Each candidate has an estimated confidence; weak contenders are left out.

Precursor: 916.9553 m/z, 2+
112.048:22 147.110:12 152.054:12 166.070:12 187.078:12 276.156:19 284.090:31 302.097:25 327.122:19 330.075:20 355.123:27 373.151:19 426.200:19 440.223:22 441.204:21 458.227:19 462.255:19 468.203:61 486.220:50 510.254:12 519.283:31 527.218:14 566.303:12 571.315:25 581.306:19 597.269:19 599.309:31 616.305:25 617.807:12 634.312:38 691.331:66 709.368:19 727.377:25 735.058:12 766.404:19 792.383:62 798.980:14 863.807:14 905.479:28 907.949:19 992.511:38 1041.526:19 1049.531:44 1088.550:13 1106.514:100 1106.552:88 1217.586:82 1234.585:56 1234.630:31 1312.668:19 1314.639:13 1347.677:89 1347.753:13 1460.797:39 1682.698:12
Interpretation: EGDALLQGGSLTGN(+0.98)GSVEK
Confidence in the match: 95%
Mods: deamidation on N14 | Molecular formula: C75H125N21O32 | Error: +8.8 ppm | Matched intensity: 69% | Bonds covered: 14 of 18 | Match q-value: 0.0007 | Protein match: Antigen 43 (flu, P39180) | Position in protein: 476-494 | Neutral mass: 1831.896 Da | Stretches of unproven order: E1-D3, A4-L5, S16-V17
Matched peaks: 147.110 = y1; 276.156 = y2; 284.090 = b3-H2O; 302.097 = b3; 355.123 = b4-H2O; 458.227 = a5; 462.255 = y4; 468.203 = b5-H2O; 486.220 = b5; 519.283 = y5; 571.315 = a6; 581.306 = b6-H2O; 599.309 = b6; 616.305 = y6-H2O; 617.807 = y13²⁺; 634.312 = y6; 691.331 = y7; 709.368 = b7-H2O; 727.377 = b7; 766.404 = y16²⁺; 792.383 = y8; 905.479 = y9; 907.949 = parent-H2O²⁺; 992.511 = y10; 1041.526 = b11; 1049.531 = y11; 1106.514 = y12; 1217.586 = y13-NH3; 1234.585 = y13; 1314.639 = b14; 1347.677 = y14

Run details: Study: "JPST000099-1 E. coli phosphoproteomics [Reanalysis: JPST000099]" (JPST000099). The sample was prepared from Escherichia coli. Conditions of this sample: extract: phosphopeptide enrichment. The enzyme used for digestion was trypsin. Analysis was carried out on TripleTOF 5600.